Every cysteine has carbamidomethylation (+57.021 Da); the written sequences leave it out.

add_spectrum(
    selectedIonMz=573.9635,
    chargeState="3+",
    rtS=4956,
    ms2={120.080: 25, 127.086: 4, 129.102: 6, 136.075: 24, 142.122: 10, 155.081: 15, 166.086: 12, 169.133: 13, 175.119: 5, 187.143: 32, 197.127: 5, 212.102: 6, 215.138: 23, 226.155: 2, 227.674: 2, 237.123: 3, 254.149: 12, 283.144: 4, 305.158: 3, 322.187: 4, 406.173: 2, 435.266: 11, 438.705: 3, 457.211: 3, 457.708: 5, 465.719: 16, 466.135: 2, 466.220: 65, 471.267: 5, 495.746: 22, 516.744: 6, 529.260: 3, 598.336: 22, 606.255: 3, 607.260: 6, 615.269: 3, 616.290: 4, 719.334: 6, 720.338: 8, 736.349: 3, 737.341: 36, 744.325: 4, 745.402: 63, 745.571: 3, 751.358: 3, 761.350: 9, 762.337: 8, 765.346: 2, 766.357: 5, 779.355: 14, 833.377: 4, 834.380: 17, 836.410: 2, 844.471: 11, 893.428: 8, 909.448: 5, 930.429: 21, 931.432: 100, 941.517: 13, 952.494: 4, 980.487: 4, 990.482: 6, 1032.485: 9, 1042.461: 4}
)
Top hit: LDK[+43.0058]ESYPVFYLFR
Reliability: possible
Lower-ranked matches: [+43.0058]-LDKESYPVFYLFR (unlikely)
The fragments leave the site open.
Taxon: Homo sapiens; Precursor neutral mass: 1718.869 Da
Annotated peaks, taking the likeliest candidate:
immonium F 120.08
immonium Y 136.08
y1 175.12
y2-NH3 305.16
y2 322.19
y3 435.27
b7++ 438.71
y7++ 471.27
b4 529.26
y4 598.34
b5 616.29
y5 745.40
a6 751.36
b6-H2O 761.35
b6-NH3 762.34
b6 779.36
y6 844.47
y7 941.52

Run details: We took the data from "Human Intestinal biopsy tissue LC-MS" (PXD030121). Sample origin: Homo sapiens. Conditions of this sample: material: colon biopsy tissue; clinical group: severe ulcerative colitis; treatment: none (no infliximab history). Digestion of the proteins employed trypsin. The peptide ions were fragmented by HCD; the mass spectrometer was Orbitrap Exploris 480.